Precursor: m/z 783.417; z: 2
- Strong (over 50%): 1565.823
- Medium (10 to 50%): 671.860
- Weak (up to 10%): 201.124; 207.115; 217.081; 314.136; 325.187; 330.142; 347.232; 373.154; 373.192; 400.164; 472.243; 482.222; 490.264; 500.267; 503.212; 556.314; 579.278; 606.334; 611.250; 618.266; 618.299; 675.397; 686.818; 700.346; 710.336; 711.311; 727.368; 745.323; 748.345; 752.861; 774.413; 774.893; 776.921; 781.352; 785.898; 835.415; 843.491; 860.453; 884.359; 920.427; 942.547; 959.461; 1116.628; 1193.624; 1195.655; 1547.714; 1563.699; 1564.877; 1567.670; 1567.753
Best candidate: LMQPVHEAILQMR
Confidence: 90%
Runners-up: none close
Modified residues: none; Intensity explained: 50%; Cleavages seen: 3 of 12; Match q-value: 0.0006; From protein: Glycosyltransferase family 1 protein (Amuc_2085, B2UPL6); Location: 166-178; Species: Akkermansia muciniphila; Precursor neutral mass: 1564.819 Da
What each peak is:
860.453	y7
1193.624	y10
373.192	b3
835.415	b7
490.264	y8-H2O^2
774.413	p-H2O^2
774.893	p-NH3^2
1565.823	p

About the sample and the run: The sample was obtained from Akkermansia muciniphila ATCC BAA-835. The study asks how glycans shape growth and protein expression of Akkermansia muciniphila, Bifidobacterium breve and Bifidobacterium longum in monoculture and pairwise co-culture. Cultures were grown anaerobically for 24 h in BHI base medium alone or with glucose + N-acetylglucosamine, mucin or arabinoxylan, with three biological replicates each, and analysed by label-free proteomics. Sample details: strain: ATCC BAA-835; treatment: monoculture; medium: BHI base medium; material: cell pellet; time: 24 h. The sample was digested using trypsin. Spectra from timsTOF Pro.